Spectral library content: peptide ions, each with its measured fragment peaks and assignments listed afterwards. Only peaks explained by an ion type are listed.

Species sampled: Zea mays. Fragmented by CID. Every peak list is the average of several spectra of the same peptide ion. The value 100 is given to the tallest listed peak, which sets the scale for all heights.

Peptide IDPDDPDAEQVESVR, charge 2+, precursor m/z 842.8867
229.112;2 b(2)
361.211;4 y(3)
441.189;2 b(4)
490.256;4 y(4)
556.215;12 b(5)
565.269;4 y(10)^2
589.321;4 y(5)
622.777;3 y(11)^2
717.379;7 y(6)
719.818;6 y(13)-H2O^2
728.819;100 y(13)^2
768.290;2 b(7)
777.324;2 y(14)-H2O^2
786.333;16 y(14)^2
833.865;7 precursor-H2O^2
839.340;2 b(8)
846.420;5 y(7)
917.454;4 y(8)
968.371;4 b(9)
1032.479;4 y(9)
1096.430;2 b(10)
1129.533;20 y(10)
1244.560;2 y(11)
1359.580;2 y(12)
1456.636;2 y(13)
Estimated probability: 0.99